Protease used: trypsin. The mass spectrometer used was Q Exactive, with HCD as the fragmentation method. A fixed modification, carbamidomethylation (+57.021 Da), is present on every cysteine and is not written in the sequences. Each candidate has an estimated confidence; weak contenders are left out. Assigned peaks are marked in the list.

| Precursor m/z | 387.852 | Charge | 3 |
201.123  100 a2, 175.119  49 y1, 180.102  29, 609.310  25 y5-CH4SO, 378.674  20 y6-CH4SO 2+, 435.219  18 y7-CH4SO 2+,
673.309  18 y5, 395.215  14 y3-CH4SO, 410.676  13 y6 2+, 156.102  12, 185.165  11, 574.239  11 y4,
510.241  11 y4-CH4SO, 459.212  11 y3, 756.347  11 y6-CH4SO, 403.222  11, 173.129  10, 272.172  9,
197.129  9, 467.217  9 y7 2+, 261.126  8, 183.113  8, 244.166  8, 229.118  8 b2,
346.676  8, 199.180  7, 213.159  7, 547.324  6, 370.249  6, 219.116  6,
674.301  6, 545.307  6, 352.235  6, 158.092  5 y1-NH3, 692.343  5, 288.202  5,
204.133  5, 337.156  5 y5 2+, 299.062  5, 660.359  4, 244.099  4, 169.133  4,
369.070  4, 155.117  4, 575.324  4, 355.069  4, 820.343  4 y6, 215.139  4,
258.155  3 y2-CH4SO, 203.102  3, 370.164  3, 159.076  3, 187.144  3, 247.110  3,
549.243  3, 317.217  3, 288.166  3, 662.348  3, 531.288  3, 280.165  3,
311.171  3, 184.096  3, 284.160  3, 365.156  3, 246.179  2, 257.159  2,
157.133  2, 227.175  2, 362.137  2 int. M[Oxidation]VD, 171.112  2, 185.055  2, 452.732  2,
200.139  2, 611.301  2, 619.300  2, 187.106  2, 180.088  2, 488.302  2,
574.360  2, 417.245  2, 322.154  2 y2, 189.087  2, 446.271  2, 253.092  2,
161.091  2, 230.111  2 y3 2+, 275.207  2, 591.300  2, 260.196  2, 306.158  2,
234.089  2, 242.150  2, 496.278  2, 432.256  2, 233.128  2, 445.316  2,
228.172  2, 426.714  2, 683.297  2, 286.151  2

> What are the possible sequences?
DIIM[Oxidation]VDHM[Oxidation]R
Chance of being right: 0.99

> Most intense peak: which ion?
The m/z 201.123 peak is a2, meaning the first 2 residues (DI), charge 1+, minus CO.